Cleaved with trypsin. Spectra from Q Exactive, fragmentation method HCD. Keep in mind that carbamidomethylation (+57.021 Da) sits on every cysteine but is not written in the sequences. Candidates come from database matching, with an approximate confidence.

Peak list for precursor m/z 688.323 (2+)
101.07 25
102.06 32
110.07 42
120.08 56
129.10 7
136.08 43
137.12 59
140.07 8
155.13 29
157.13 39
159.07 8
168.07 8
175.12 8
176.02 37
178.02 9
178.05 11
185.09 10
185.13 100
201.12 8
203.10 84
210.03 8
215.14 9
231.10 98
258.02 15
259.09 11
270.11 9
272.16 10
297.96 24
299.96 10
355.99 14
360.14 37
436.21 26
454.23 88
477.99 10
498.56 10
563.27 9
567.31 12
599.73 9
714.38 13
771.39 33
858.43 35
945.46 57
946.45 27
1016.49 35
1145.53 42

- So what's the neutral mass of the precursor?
  1374.631 Da = 2 × (m/z − 1.00728).

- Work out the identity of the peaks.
  185.13: y1, 231.10: b2, 454.23: y4, 203.10: a2, 945.46: y9, 120.08: immonium F, 1145.53: y11, 360.14: b3, 1016.49: y10, 858.43: y8, 771.39: y7, 102.06: immonium E, 714.38: y6, 567.31: y5, 259.09: EE internal, 270.11: PGD internal, 159.07: AS internal

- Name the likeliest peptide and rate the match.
  TEEASSGFLPGDR[+10.0083] (confident, 99%)

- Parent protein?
  LIM domain only protein 7 (LMO7, Q8WWI1, Homo sapiens), residues 1406 to 1418.

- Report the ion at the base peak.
  At m/z 185.13: y1, corresponding to the last residue (R), charge 1+.